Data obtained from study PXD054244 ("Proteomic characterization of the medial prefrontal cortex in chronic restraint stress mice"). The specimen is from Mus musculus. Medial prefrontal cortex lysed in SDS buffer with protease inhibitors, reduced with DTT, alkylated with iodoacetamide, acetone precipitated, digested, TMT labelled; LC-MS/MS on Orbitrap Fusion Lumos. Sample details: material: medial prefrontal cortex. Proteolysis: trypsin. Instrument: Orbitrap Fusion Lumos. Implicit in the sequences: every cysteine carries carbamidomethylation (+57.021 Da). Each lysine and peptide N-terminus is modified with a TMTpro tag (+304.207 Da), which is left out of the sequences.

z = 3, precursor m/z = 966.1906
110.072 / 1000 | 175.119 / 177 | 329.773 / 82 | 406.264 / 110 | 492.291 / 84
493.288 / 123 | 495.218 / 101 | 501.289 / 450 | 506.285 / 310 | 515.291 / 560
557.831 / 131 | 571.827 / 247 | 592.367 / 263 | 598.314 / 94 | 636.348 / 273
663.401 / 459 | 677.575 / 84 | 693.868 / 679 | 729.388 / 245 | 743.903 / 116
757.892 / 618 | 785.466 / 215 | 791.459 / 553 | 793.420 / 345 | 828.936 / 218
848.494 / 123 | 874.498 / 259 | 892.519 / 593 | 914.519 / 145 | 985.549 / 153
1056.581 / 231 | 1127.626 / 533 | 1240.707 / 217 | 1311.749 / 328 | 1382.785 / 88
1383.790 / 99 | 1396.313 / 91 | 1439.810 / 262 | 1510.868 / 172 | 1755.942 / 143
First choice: TSVAQTHLEDAGAAIAAAEAAVQQLR
Posterior probability: 99%
Mods: only the fixed ones
Calculated mass: 2895.5375 Da
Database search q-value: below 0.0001
Protein: Protein piccolo (Pclo, Q9QYX7)
Organism: Mus musculus
Precursor neutral mass: 2895.550 Da
Fragment matches:
ion	m/z
y1	175.12
y7	785.47
y8	914.52
y9	985.55
y9(2+)	493.29
y10	1056.58
y11	1127.63
y12	1240.71
y13	1311.75
y14	1382.79
y15	1439.81
y16	1510.87
b1	406.26
b3	592.37
b4	663.40
b5	791.46
b6	892.52
b7(2+)	515.29
b8(2+)	571.83
b9(2+)	636.35
b10(2+)	693.87
b11(2+)	729.39
b12(2+)	757.89
b13(2+)	793.42
b14(2+)	828.94
b6-18	874.50
b7-18(2+)	506.29
immonium H	110.07
y14 13C	1383.79